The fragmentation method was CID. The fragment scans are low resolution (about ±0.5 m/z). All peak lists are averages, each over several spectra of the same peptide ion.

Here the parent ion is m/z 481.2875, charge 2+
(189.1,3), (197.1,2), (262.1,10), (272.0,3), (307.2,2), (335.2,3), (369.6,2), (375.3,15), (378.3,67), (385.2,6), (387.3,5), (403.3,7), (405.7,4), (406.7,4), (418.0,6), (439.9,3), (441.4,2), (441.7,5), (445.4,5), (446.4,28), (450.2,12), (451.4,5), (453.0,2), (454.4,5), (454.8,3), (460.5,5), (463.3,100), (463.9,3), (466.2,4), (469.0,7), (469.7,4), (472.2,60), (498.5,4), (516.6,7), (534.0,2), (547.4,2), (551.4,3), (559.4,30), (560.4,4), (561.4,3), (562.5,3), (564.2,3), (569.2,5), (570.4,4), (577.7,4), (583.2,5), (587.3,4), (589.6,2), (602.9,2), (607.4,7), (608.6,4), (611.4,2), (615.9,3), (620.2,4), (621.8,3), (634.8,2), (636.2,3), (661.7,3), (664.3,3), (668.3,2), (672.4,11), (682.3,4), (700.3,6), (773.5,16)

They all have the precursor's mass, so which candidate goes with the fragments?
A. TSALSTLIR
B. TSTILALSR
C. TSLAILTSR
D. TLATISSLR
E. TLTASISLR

Candidate B: TSTILALSR. Matches (b and y ions) = 6 for A, 12 for B, 6 for C, 3 for D and 3 for E.

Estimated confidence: 99%
Interpreted peaks: {"y7-H2O++": 378.3, "parent-H2O++": 472.2, "y5": 559.4, "y4": 446.4, "y7": 773.5, "y3": 375.3, "y6": 672.4, "y2 or a3": 262.1, "b4": 403.3, "b4-H2O": 385.2, "y5 iso1": 560.4, "b6": 587.3, "b2": 189.1}